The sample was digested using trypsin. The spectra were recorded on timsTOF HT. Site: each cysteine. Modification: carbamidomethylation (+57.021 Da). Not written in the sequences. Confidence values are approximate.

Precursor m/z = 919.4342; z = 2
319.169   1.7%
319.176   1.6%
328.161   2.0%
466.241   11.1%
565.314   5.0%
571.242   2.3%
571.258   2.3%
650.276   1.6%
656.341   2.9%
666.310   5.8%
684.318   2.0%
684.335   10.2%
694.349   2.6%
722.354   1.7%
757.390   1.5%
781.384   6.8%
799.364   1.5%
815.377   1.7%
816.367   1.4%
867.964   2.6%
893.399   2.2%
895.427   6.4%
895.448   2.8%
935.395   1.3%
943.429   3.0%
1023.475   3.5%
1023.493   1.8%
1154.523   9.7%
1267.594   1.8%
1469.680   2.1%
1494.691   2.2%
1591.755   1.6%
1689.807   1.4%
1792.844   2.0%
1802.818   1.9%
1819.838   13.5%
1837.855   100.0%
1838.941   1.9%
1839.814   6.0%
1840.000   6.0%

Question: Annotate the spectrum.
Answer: 1837.855 is prec | 466.241 is y4 | 684.335 is b7 | 1154.523 is y10 | 781.384 is y7 | 895.427 is y8 | 666.310 is b7-18 | 565.314 is y5 | 943.429 is b9 | 694.349 is y6 | 571.242 is b6 | 328.161 is b4 | 1023.493 is y9 | 1267.594 is y11 | 815.377 is b8 | 319.169 is y3 | 1591.755 is y14-18

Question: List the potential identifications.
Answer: GGNVDQIMQNSEVFGSR
ID confidence: very high, 99%
Next best: none close

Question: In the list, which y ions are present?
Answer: y3, y4, y5, y6, y7, y8, y9, y10 and y11.

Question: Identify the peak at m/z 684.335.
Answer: mz=684.335; ion=b7; description=the first 7 residues (GGNVDQI), charge 1+

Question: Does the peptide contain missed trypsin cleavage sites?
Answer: No missed cleavages.